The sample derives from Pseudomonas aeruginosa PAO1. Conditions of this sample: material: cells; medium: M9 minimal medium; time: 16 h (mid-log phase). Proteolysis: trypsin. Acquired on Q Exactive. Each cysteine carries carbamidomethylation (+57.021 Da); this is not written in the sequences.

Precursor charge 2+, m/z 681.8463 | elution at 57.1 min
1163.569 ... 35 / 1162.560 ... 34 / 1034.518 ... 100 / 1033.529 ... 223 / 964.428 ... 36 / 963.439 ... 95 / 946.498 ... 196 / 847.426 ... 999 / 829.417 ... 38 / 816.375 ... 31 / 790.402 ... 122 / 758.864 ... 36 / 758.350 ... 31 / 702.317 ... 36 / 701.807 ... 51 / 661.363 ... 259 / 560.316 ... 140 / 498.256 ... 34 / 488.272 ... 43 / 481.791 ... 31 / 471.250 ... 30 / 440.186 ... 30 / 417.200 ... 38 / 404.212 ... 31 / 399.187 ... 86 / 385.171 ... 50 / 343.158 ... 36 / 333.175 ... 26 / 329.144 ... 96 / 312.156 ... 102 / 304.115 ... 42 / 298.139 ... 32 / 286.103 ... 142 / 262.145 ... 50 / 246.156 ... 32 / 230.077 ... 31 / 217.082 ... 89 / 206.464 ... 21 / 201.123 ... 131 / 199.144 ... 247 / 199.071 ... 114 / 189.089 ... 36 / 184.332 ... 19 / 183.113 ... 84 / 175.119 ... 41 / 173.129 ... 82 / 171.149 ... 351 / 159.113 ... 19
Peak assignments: 847.426: y9, 661.363: y7, 1033.529: y11, 946.498: y10, 286.103: internal SES-H2O, 560.316: y6, 201.123: b2, 790.402: y8, 199.071: internal SE-H2O, 312.156: b3-H2O, 217.082: internal SE, 399.187: b4-H2O, 183.113: b2-H2O, 173.129: a2, 304.115: internal SES, 175.119: y1, 417.200: b4, 829.417: y9-H2O, 702.317: b7, 189.089: internal SE-CO, 1163.569: y12 isotope, 498.256: b5-H2O, 1162.560: y12
Rank 1: LSESVGETGAAVSR
Estimated probability: 99%
Chemical formula: C55H95N17O23
Calculated mass: 1361.6787 Da
Error: -0.5 ppm
Intensity explained: 67%
Backbone bonds with an ion: 8 of 13
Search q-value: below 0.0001
From protein: Methyl-accepting chemotaxis protein Aer (aer, Q9I3F6)
Position in protein: 330-343